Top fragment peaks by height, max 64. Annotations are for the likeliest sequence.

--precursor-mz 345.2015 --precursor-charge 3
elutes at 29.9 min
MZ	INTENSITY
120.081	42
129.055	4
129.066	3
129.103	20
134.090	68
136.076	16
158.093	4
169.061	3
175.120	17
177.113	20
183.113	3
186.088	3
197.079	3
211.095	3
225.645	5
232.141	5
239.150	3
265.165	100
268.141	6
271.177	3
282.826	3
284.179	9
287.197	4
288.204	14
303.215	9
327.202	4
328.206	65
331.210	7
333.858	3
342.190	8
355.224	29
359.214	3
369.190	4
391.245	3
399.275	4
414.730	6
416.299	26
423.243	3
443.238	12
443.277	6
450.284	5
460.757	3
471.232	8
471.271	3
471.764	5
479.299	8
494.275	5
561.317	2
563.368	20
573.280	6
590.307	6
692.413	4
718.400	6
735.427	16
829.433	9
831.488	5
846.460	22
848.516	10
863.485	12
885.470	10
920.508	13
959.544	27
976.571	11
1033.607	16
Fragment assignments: y2 +RI at 288.204 | y3 +K at 416.299 | y4 +F at 563.368 | y5 +E at 692.413 | y6 +R at 848.516 | y7 +Q at 976.571 | b2 +GQ at 186.088 | b3 +R at 342.190 | b4 +E at 471.232 | y2-NH3 at 271.177 | y3-NH3 at 399.275 | y6-NH3 at 831.488 | y7-NH3 at 959.544 | b2-NH3 at 169.061 | b7-NH3 at 885.470 | b7-NH3^2 at 443.238 | a2 at 158.093 | REFK internal at 561.317 | immonium F at 120.081
Rank 1: GQREFKRI (prob. 99%)
Monoisotopic mass: 1032.5829 Da
Precursor error: -0.2 ppm
Cleavages seen: 6 of 7
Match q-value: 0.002
Protein: Secreted frizzled-related protein 2 (SFRP2, Q96HF1)
Location: 279-286
Organism: Homo sapiens
Residues whose order the peaks leave open: R7-I8

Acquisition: Source organism: Homo sapiens. The sample: material: lung tumor tissue; clinical group: non-small cell lung carcinoma; extract: MHC class I immunoprecipitation (W6/32), eluted peptides. Protease treatment was omitted before the peptides were measured. Instrument: orbitrap.